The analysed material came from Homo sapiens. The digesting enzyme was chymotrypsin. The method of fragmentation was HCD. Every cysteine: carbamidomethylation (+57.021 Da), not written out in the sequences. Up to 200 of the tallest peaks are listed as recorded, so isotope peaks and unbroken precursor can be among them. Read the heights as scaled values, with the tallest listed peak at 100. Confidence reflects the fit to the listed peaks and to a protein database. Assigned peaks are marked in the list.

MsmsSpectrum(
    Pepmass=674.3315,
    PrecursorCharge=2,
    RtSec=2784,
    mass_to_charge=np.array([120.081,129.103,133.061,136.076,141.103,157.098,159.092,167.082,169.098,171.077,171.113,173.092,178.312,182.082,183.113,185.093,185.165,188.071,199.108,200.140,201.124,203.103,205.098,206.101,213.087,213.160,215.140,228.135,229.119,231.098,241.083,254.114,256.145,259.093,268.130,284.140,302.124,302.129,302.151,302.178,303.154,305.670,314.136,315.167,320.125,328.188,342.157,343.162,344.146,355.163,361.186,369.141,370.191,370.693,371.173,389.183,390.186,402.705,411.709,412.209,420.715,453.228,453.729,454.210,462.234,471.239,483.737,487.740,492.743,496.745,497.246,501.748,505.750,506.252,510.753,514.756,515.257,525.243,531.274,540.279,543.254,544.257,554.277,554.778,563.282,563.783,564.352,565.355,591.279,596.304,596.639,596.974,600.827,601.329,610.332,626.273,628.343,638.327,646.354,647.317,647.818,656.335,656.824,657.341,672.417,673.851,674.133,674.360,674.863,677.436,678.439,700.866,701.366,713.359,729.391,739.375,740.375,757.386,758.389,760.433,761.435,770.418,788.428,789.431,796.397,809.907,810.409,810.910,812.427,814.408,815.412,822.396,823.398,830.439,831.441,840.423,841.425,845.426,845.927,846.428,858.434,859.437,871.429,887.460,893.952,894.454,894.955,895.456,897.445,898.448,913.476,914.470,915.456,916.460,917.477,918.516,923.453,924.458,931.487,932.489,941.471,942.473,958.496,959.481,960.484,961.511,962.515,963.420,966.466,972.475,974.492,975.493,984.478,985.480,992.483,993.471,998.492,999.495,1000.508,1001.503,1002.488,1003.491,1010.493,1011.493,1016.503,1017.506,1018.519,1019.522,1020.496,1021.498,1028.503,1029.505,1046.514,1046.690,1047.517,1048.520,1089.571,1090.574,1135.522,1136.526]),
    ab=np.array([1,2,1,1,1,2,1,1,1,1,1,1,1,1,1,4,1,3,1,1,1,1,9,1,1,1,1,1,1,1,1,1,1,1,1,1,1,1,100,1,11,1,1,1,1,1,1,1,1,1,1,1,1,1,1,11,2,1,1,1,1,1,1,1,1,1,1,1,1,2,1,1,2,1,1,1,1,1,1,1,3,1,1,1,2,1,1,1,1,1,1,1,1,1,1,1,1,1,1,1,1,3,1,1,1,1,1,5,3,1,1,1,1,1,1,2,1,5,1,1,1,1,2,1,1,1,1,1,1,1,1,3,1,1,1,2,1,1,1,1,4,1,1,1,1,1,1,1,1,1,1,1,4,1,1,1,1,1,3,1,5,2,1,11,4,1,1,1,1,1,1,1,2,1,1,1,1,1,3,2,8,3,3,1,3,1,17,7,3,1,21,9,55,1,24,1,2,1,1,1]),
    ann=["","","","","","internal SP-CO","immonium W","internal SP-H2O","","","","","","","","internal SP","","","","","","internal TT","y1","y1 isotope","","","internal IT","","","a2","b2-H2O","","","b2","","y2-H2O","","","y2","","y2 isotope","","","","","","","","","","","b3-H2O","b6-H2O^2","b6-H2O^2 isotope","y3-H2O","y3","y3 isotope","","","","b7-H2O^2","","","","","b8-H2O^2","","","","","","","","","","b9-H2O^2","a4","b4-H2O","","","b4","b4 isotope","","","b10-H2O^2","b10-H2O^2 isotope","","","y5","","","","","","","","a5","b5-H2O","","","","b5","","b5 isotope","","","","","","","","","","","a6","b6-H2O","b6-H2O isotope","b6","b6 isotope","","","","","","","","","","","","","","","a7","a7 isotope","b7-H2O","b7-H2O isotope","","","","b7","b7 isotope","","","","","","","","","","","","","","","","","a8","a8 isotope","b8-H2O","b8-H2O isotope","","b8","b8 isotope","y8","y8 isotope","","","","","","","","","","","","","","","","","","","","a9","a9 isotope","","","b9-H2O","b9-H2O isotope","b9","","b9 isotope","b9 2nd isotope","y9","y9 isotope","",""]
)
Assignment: EEQRITTTSPW
Conf.: 99%
Chemical formula: C58H90N16O21
Theoretical neutral mass: 1346.6466 Da
Share of listed intensity explained: 73%
Measured neutral mass: 1346.648 Da
Order not shown by the fragments: none